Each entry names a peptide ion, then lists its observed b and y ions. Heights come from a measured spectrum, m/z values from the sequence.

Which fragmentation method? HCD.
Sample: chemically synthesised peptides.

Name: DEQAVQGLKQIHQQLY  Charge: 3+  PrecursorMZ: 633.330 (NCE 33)
182.081	87	y1
245.077	100	b2
295.165	22	y2
373.135	41	b3
423.224	5	y3
444.173	28	b4
529.293	3	y8 2+
543.241	5	b5
551.282	5	y4
614.346	5	y10 2+
674.354	4	b12 2+
678.375	8	y11 2+
688.341	14	y5
727.909	17	y12 2+
738.384	7	b13 2+
763.428	26	y13 2+
801.425	4	y6
802.413	12	b14 2+
827.457	12	y14 2+
841.405	1	b8
858.955	2	b15 2+
929.484	3	y7
1057.579	5	y8

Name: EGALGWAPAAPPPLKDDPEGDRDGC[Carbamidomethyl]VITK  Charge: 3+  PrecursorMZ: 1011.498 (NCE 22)
614.293	14	b6
673.822	57	y12 2+
685.330	57	b7
924.457	14	b10
1006.491	71	y18 2+
1055.018	57	y19 2+
1174.581	100	y22 2+
1210.100	29	y23 2+

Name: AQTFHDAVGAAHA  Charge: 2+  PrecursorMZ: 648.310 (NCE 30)
200.103	55	b2
227.114	100	y2
298.151	26	y3
301.151	33	b3
369.188	6	y4
424.704	35	y9 2+
426.210	29	y5
498.238	17	y10 2+
525.278	11	y6
548.762	41	y11 2+
585.278	14	b5
596.315	21	y7
603.786	45	b12 2+
612.791	26	y12 2+
700.305	19	b6
711.342	44	y8
771.342	16	b7
848.401	53	y9
870.410	35	b8
927.432	15	b9
995.469	19	y10
998.469	31	b10
1069.506	74	b11
1096.517	33	y11

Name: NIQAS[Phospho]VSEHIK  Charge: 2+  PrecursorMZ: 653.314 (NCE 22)
147.113	16	y1
228.134	100	b2
356.193	65	b3
397.256	19	y3
427.230	26	b4
539.750	59	y9 2+
596.292	51	y10 2+
613.330	60	y5
879.397	32	y7
950.434	85	y8
1078.493	44	y9
1159.514	34	b10

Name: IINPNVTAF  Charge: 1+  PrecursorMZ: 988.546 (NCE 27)
227.175	6	b2
237.123	1	y2
338.171	2	y3
341.218	24	b3
437.239	4	y4
438.271	3	b4
551.282	2	y5
552.314	19	b5
648.335	100	y6
651.382	65	b6
752.430	17	b7
762.378	21	y7
823.467	18	b8

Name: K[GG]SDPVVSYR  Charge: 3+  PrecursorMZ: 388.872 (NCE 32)
175.119	21	y1
223.106	11	b3 2+
262.645	1	y4 2+
330.177	6	b2
338.182	9	y2
360.706	3	y6 2+
425.214	65	y3
445.204	36	b3
524.283	100	y4
542.257	23	b4
623.351	9	y5
641.325	14	b5
720.404	6	y6

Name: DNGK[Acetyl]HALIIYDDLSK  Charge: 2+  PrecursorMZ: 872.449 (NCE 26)
147.113	25	y1
234.145	55	y2
347.229	32	y3
457.204	27	b4
462.256	42	y4
577.283	10	y5
594.263	52	b5
644.351	94	y11 2+
665.300	52	b6
699.338	11	b12 2+
729.404	22	y12 2+
740.346	61	y6
757.914	49	y13 2+
778.384	51	b7
814.936	100	y14 2+
853.430	66	y7
891.468	77	b8
966.514	59	y8
1004.552	51	b9
1079.598	60	y9
1150.635	97	y10
1167.616	6	b10
1282.643	21	b11
1287.694	85	y11
1397.670	42	b12
1510.754	28	b13
1597.786	7	b14